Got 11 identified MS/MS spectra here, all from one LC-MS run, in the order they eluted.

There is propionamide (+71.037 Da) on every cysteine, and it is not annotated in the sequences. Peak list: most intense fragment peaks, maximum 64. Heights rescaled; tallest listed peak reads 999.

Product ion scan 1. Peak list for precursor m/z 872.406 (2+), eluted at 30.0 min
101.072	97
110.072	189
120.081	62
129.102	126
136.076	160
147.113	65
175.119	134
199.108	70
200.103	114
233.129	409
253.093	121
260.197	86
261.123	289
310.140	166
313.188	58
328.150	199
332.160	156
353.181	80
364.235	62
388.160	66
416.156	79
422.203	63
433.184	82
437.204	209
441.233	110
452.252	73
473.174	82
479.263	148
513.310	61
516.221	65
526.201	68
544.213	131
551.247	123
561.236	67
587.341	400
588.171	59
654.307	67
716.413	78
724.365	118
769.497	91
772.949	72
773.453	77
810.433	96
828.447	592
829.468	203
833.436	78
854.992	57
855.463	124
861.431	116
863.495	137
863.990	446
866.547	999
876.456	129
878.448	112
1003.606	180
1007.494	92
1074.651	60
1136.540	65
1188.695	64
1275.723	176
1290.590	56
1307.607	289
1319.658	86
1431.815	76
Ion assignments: y4 at 437.204, y5 +N at 551.247, b3 +LLH at 364.235, b4 +D at 479.263, b8 at 876.456, b9 +M at 1007.494, b10 +E at 1136.540, b12 +GN at 1307.607, b12^2+ at 654.307, b12-17 at 1290.590, imm(Q) at 101.072, imm(H) at 110.072, imm(Y) at 136.076
Leading candidate: LLHDPATQMEGNPYAS (confidence 90%)
Molecular formula: C75H114N20O26S; Precursor neutral mass: 1742.797 Da; Cleavage: one end was not made by the enzyme; Residues whose order the peaks leave open: L1-H3, P5-Q8, P13-S16

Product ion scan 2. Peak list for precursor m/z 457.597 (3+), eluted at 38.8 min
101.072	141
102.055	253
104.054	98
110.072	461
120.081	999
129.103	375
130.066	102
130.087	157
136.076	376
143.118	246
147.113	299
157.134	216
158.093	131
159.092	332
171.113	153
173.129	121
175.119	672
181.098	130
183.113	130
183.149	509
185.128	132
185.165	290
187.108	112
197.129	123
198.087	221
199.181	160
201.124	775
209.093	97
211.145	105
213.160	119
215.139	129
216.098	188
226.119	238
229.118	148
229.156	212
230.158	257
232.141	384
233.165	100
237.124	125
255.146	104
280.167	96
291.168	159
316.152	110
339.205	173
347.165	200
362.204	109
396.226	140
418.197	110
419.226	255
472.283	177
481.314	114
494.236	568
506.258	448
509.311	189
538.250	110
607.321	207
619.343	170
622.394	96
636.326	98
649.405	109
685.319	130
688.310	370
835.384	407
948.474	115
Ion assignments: y1 +K at 147.113, y3 +GS at 291.168, y4 +A at 362.204, y5 +G at 419.226, y6 +S at 506.258, y7 +L at 619.343, b2 +LP at 211.145, b3 +Q at 339.205, b5 +LG at 509.311, b6 +I at 622.394, y1-18 at 129.103, y1-17 at 130.087, a2 at 183.149, a5 at 481.314, imm(Q) at 101.072, imm(E) at 102.055
Leading candidate: LPQLGIELSGAGSK with an M+1 precursor (confidence 99%)
Molecular formula: C60H104N16O20; Precursor neutral mass: 1369.769 Da (M+1 peak); Residues whose order the peaks leave open: L1-P2, L4-G5, G12-S13

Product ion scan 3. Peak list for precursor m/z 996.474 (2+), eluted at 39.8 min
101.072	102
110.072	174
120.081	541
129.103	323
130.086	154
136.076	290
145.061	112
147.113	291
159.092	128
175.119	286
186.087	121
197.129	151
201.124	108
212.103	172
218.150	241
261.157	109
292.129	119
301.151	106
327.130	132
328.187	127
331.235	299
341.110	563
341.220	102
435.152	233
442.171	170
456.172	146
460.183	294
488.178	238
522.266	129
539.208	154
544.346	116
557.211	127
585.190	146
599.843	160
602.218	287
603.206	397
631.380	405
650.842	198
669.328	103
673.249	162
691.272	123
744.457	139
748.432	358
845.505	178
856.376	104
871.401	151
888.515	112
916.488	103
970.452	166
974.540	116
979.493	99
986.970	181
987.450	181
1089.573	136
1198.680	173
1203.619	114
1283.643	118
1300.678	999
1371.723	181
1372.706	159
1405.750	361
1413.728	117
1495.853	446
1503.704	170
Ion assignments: y1 +K at 147.113, y2 +A at 218.150, y3 +L at 331.235, y5 +NV at 544.346, y6 +S at 631.380, y7 +I at 744.457, y8 +T at 845.505, y9 +E at 974.540, y10 +D at 1089.573, y11 +N at 1203.619, y12 +P at 1300.678, y12^2+ at 650.842, y13 +A at 1371.723, b2 +QG at 186.087, b7 at 691.272, y1-18 at 129.103, y1-17 at 130.086, y2-17 at 201.124, y12-17 at 1283.643, b4-17 at 341.110, b5-17 at 488.178, b6-18 at 602.218, b6-17 at 603.206, b7-18 at 673.249, a1 at 101.072, p-18^2+ at 986.970, p-17^2+ at 987.450, internal PN at 212.103, internal SNV at 301.151, internal PND at 327.130, internal N(deam)GFD at 435.152, internal PNDE at 456.172, imm(F) at 120.081
Leading candidate: QGN(deam)GFDAPNDETISNVLAK with an M+1 precursor (confidence 90%)
Molecular formula: C84H131N23O33; Precursor neutral mass: 1990.933 Da (M+1 peak); Residues whose order the peaks leave open: Q1-G2, N3-D6, N15-V16

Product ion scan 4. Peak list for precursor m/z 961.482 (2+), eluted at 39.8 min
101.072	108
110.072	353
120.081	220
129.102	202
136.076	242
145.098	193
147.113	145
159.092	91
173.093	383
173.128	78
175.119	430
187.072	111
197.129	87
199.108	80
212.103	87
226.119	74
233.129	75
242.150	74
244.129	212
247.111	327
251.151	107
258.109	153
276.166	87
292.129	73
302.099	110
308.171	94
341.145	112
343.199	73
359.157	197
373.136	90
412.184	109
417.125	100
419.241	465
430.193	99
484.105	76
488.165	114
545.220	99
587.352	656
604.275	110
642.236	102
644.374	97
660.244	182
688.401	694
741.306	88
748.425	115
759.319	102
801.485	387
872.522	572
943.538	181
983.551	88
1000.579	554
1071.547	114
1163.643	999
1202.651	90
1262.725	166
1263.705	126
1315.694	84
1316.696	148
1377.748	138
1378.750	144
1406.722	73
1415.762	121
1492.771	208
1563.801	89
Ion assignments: y1 +R at 175.119, y2 +T at 276.166, y5 +PTL at 587.352, y6 +T at 688.401, y7 +I at 801.485, y8 +A at 872.522, y9 +Q at 1000.579, y10 +Y at 1163.643, y12 +DV at 1377.748, y13 +D at 1492.771, y14 +A at 1563.801, b2 +TA at 173.093, b3 +A at 244.129, b4 +D at 359.157, b5 +A at 430.193, b6 +D at 545.220, b7 +D at 660.244, b8 +V at 759.319, y9-17 at 983.551, b3-18 at 226.119, b4-18 at 341.145, b5-18 at 412.184, b7-18 at 642.236, b8-18 at 741.306, a2 at 145.098, internal AD at 187.072, internal TP at 199.108, internal AAD at 258.109, internal YQ at 292.129, internal DAD at 302.099, internal ADAD at 373.136, internal DADD at 417.125, imm(Q) at 101.072, imm(Y) at 136.076, y12 isotope at 1378.750
Leading candidate: TAADADDVYQAITPTLTR (confidence 99%)
Molecular formula: C82H132N22O31; Precursor neutral mass: 1920.949 Da; Cleavage: one end was not made by the enzyme; Residues whose order the peaks leave open: T1-A2, P14-L16

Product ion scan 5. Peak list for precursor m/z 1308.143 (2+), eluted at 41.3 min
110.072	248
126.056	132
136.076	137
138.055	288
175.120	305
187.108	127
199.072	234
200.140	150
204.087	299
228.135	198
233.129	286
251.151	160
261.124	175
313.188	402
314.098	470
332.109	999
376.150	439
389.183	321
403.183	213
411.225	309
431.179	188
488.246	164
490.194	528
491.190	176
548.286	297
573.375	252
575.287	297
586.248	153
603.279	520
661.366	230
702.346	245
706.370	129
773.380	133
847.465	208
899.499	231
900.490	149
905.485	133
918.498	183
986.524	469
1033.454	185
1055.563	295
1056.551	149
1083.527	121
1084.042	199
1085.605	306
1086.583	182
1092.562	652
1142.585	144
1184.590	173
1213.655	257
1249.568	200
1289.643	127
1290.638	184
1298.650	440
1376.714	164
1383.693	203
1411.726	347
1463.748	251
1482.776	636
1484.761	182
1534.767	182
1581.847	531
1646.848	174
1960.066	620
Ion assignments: y3 +YTK at 411.225, y4 +H at 548.286, y5 +L at 661.366, y7 +SV at 847.465, y8 +A at 918.498, y9 +H at 1055.563, y10 +E at 1184.590, y11 +N at 1298.650, y12 +L at 1411.726, y12^2+ at 706.370, y13 +A at 1482.776, y14 +V at 1581.847, y19^2+ at 1092.562, b3 +DTD at 332.109, b4 +V at 431.179, b9 at 1033.454, y8-18 at 900.490, y19-17^2+ at 1084.042, b2-18 at 199.072, b3-18 at 314.098, a4 at 403.183, internal SV at 187.108, internal NI-28 at 200.140, internal NI at 228.135, internal PY-28 at 233.129, internal LH at 251.151, internal PY at 261.124, internal PYD at 376.150, internal PYDN at 490.194, internal PYDNI at 603.279, internal PYDNIV at 702.346, imm(H) at 110.072, imm(Y) at 136.076
Leading candidate: DTDVPYDNIVALNEHASVLHYTK with an M+1 precursor (confidence 99%)
Molecular formula: C116H176N30O39; Precursor neutral mass: 2614.271 Da (M+1 peak); Residues whose order the peaks leave open: D1-D3, P5-I9, S17-V18, Y21-K23

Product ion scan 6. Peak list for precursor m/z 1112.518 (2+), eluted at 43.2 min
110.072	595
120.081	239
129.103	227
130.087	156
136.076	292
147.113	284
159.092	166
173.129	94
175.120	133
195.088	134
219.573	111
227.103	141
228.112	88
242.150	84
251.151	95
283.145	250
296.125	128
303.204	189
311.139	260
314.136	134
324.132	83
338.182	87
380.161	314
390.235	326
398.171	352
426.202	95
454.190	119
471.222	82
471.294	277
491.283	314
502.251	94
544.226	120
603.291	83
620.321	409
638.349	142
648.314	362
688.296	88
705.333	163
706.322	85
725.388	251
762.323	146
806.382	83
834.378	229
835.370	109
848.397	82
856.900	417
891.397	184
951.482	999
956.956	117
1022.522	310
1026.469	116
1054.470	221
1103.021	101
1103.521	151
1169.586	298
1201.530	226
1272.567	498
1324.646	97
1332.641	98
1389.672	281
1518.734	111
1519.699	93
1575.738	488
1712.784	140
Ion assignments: y1 +K at 147.113, y3 +GV at 303.204, y4 +S at 390.235, y5 +T at 491.283, y6 +F at 638.349, y7 +S at 725.388, y9 +PE at 951.482, y10 +A at 1022.522, y11 +F at 1169.586, y12 +Y at 1332.641, y13 +G at 1389.672, y15 +GE at 1575.738, y16 +H at 1712.784, y16^2+ at 856.900, y18^2+ +SL at 956.956, b2 +YF at 311.139, b3 +S at 398.171, b5 +LH at 648.314, b6 +G at 705.333, b7 +E at 834.378, b8 +G at 891.397, b9 +Y at 1054.470, b10 +F at 1201.530, b11 +A at 1272.567, y1-18 at 129.103, y1-17 at 130.087, y16-17^2+ at 848.397, b3-18 at 380.161, a2 at 283.145, a5 at 620.321, a7 at 806.382, a9 at 1026.469, p-18^2+ at 1103.021, p-17^2+ at 1103.521, internal HG at 195.088, internal PE at 227.103, internal LH at 251.151, internal PES-18 at 296.125, internal PES at 314.136, internal HGE at 324.132, internal SLH at 338.182, imm(H) at 110.072, imm(F) at 120.081, imm(Y) at 136.076
Leading candidate: YFSLHGEGYFAPESFTSGVK with an M+1 precursor (confidence 90%)
Molecular formula: C105H143N23O31; Precursor neutral mass: 2223.021 Da (M+1 peak); Residues whose order the peaks leave open: Y1-F2, P12-E13, G18-V19

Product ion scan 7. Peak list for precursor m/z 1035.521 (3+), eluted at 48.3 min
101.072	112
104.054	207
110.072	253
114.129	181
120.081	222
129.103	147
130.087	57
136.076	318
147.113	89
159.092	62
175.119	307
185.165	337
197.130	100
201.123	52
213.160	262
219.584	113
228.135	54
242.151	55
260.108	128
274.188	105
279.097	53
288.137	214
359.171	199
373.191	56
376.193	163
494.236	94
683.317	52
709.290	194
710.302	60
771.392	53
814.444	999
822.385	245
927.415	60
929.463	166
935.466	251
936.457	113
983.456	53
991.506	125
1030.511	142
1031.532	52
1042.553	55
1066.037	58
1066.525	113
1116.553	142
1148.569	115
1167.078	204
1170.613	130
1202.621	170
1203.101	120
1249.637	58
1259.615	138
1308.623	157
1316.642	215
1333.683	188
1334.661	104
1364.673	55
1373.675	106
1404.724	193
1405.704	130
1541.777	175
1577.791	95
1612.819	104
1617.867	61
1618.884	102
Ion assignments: y1 +R at 175.119, y2 +V at 274.188, y7 at 814.444, y8 +D at 929.463, y9 +L at 1042.553, y10 +Q at 1170.613, y11 +Y at 1333.683, y12 +A at 1404.724, y13 +H at 1541.777, y14 +A at 1612.819, y18^2+ at 1030.511, y19^2+ +A at 1066.037, y20^2+ +T at 1116.553, y21^2+ +T at 1167.078, y22^2+ +A at 1202.621, y23^2+ +N at 1259.615, y24^2+ +N at 1316.642, b3 +VGM at 288.137, b4 +A at 359.171, b8 at 771.392, y25-17^2+ at 1364.673, b7-17 at 683.317, a2 at 129.103, internal SL at 201.123, internal LN at 228.135, internal QL at 242.151, internal GMA at 260.108, internal GMAL at 373.191, imm(Q) at 101.072, imm(M) at 104.054, imm(H) at 110.072, imm(F) at 120.081, imm(Y) at 136.076
Leading candidate: VGMALNNATTATQAFAHAYQLDPNSLEVR with an M+1 precursor (confidence 95%)
Molecular formula: C134H211N39O44S; Precursor neutral mass: 3103.541 Da (M+1 peak); Residues whose order the peaks leave open: V1-M3, T12-F15, P23-E27

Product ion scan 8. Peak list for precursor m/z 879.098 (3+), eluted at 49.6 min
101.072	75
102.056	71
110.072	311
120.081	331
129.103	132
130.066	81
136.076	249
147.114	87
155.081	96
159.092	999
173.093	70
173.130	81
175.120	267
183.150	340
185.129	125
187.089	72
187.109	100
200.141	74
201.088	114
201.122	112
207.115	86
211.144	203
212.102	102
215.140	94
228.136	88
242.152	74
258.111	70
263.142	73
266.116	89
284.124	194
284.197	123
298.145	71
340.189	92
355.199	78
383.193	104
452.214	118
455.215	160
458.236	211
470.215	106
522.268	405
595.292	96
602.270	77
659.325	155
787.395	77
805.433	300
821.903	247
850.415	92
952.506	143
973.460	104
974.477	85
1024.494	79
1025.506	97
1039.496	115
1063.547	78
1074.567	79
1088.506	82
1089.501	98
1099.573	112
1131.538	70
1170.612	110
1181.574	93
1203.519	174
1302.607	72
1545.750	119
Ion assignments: y1 +R at 175.120, y4 +GPE at 458.236, y5 +H at 595.292, y5^2+ at 298.145, y7 +PL at 805.433, y8 +F at 952.506, y9 +F at 1099.573, y10 +A at 1170.612, y13 +PDY at 1545.750, y14^2+ +P at 821.903, y15^2+ +G at 850.415, y18^2+ +SFN at 1024.494, b2 +EA at 201.088, b3-18 at 284.124, b4-18 at 383.193, a1 at 102.056, a2 at 173.093, imm(H) at 110.072, imm(F) at 120.081, imm(Y) at 136.076
Leading candidate: EATVSVSFNGPPDYAFFPLHGPER with an M+1 precursor (confidence 98%)
Molecular formula: C122H172N30O36; Precursor neutral mass: 2634.272 Da (M+1 peak); Residues whose order the peaks leave open: E1-A2, T3-V6, S7-N9, P12-Y14, P18-L19, G21-E23

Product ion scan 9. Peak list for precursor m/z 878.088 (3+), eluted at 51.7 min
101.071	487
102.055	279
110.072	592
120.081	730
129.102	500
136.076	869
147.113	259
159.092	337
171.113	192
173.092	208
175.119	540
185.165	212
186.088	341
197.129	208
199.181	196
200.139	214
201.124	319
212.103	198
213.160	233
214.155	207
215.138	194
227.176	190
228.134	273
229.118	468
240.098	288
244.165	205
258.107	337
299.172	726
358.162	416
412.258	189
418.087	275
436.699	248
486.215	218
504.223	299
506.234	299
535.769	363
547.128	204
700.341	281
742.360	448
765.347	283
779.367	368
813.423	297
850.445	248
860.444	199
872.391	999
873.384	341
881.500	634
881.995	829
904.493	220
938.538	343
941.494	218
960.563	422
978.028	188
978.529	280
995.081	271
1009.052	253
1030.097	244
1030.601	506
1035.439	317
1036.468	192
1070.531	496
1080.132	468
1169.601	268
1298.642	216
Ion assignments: y4 at 504.223, y8 at 872.391, y8^2+ at 436.699, y9 +Y at 1035.439, b2 +TA at 173.092, b6 at 700.341, b7 +I at 813.423, b8 +Q at 941.494, b9 +E at 1070.531, b9^2+ at 535.769, b10 +V at 1169.601, b11 +E at 1298.642, b13^2+ +QG at 742.360, y4-18 at 486.215, a3 at 244.165, internal AVQ at 299.172, internal EVE at 358.162, internal PAAEH at 506.234, imm(Q) at 101.071, imm(E) at 102.055, imm(H) at 110.072, imm(F) at 120.081, imm(Y) at 136.076
Leading candidate: TAVQHYIQEVEQGLYPAAEHSFN with an M+1 precursor (confidence 98%)
Molecular formula: C118H171N31O38; Precursor neutral mass: 2631.242 Da (M+1 peak); Residues whose order the peaks leave open: T1-A2, V3-Y6, Q12-G13, P16-E19, H20-N23

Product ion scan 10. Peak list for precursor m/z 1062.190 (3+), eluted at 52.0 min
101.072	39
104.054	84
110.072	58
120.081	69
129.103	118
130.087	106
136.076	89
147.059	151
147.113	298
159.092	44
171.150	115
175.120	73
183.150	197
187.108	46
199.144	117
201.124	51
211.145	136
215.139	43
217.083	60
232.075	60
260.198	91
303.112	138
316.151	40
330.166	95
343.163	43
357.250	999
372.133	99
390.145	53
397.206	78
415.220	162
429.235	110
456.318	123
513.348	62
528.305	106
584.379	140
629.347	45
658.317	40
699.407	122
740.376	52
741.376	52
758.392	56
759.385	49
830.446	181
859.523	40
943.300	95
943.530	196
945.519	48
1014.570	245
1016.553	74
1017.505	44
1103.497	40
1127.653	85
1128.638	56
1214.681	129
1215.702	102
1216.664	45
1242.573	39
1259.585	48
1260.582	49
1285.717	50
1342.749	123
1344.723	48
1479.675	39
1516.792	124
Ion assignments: y1 +K at 147.113, y2 +I at 260.198, y3 +P at 357.250, y4 +V at 456.318, y5 +G at 513.348, y6 +A at 584.379, y7 +D at 699.407, y8 +M at 830.446, y9 +L at 943.530, y10 +A at 1014.570, y11 +L at 1127.653, y12 +S at 1214.681, y13 +A at 1285.717, y14 +G at 1342.749, y15 +C at 1516.792, b2 +VV at 199.144, b4 +SE at 415.220, b5 +I at 528.305, b6 +T at 629.347, b7 +E at 758.392, b15 at 1479.675, y1-18 at 129.103, y1-17 at 130.087, b4-18 at 397.206, b7-18 at 740.376, b13-18 at 1259.585, a2 at 171.150, internal PI-28 at 183.150, internal VS at 187.108, internal SL at 201.124, internal PI at 211.145, internal IT at 215.139, internal SE at 217.083, internal CG at 232.075, internal CGA at 303.112, internal VSE at 316.151, internal SEI at 330.166, internal DAGV at 343.163, internal CGAS at 390.145, internal VSEI at 429.235, imm(M) at 104.054, b7-18 isotope at 741.376, b13-18 isotope at 1260.582
Leading candidate: VVSEITESNGSSSMASVCGASLALMDAGVPIK with an M+3 precursor (confidence 95%)
Molecular formula: C132H225N35O49S3; Precursor neutral mass: 3183.548 Da (M+3 peak); Residues whose order the peaks leave open: S3-E4, S8-A15, S16-V17

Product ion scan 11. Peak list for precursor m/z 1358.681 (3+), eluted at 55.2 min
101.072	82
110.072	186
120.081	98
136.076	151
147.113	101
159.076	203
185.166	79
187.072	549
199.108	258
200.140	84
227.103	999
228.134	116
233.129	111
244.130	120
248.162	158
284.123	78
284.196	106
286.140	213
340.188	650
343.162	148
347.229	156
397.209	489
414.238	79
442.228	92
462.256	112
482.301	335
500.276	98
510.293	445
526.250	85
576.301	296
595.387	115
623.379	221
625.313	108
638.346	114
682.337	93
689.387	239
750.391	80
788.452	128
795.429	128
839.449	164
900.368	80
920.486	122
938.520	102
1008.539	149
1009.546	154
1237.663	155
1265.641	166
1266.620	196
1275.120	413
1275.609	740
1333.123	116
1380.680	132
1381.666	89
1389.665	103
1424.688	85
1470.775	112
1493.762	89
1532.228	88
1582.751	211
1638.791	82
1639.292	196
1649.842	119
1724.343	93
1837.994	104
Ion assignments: y1 +K at 147.113, y2 +T at 248.162, y3 +V at 347.229, y4 +D at 462.256, y5 +N at 576.301, y6 +I at 689.387, y7 +V at 788.452, y9 +GY at 1008.539, y11 +EQ at 1265.641, y12 +D at 1380.680, y13 +I at 1493.762, y15 +GV at 1649.842, y23^2+ at 1275.609, y24^2+ +D at 1333.123, y25^2+ +L at 1389.665, y28^2+ +DVA at 1532.228, y29^2+ +T at 1582.751, y30^2+ +L at 1639.292, y32^2+ +GI at 1724.343, b2 +DA at 187.072, b3 +V at 286.140, b6 +PEL at 625.313, b7 +G at 682.337, b8 +I at 795.429, b10 +LT at 1009.546, a2 at 159.076, internal PE-28 at 199.108, internal IN-28 at 200.140, internal PE at 227.103, internal IN at 228.134, internal LGI at 284.196, internal PEL at 340.188, internal IND at 343.162, internal AVPE at 397.209, internal VIND at 442.228, internal PELGI at 510.293, internal PELGIL at 623.379, imm(Q) at 101.072, imm(H) at 110.072, imm(Y) at 136.076
Leading candidate: DAVPELGILTDVALDPYTTHGQ(deam)DGVIDEQGYVINDVTK with an M+2 precursor (confidence 90%)
Molecular formula: C179H279N43O65; Precursor neutral mass: 4073.021 Da (M+2 peak); Residues whose order the peaks leave open: D1-A2, P4-L6, D11-A13, P16-D23, G24-V25, E28-Q29, G30-Y31

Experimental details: Enzyme: trypsin. What were the spectra measured on? Q Exactive.